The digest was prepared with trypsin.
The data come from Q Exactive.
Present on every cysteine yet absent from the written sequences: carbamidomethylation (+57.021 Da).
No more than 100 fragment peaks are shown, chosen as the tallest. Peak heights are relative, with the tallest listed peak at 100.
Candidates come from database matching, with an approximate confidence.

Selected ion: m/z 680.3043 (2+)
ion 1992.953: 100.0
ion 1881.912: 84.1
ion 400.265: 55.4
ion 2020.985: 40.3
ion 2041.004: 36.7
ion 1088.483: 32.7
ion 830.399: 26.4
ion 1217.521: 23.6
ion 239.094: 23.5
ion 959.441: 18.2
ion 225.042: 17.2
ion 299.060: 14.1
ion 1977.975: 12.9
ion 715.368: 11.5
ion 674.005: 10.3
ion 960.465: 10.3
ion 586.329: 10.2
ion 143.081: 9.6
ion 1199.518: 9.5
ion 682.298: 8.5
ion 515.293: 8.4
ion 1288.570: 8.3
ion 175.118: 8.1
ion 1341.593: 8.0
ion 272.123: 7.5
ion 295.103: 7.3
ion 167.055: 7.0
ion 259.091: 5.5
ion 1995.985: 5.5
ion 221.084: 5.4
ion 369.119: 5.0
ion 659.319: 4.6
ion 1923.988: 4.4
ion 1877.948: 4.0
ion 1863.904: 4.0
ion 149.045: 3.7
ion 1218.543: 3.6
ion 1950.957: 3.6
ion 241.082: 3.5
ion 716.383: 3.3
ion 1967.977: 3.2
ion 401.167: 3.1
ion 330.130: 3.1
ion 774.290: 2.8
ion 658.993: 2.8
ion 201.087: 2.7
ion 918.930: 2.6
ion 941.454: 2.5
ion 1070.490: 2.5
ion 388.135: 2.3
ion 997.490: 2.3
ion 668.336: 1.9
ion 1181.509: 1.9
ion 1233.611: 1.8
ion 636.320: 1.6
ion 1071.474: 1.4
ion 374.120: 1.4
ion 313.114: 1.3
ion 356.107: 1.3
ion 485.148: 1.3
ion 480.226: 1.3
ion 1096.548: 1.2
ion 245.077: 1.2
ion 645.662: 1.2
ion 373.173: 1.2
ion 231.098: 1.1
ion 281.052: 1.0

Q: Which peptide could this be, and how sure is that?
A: AAEEEDEADPKR (99%)

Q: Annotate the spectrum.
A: 143.081 (b2); 175.118 (y1); 272.123 (b3); 330.130 (int AEE); 356.107 (int EED-H2O); 373.173 (a4); 374.120 (int EED); 388.135 (int EEE); 400.265 (y3); 401.167 (b4); 480.226 (y8²⁺); 515.293 (y4); 586.329 (y5); 715.368 (y6); 830.399 (y7); 959.441 (y8); 1088.483 (y9); 1199.518 (y10-H2O); 1217.521 (y10); 1288.570 (y11)

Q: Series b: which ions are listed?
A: b2, b3 and b4.

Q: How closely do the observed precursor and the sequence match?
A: m/z calculated: 680.3048. Resulting error: -0.7 ppm.

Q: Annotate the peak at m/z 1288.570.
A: m/z 1288.570 is assigned as y11, that is, the last 11 residues (AEEEDEADPKR), charge 1+.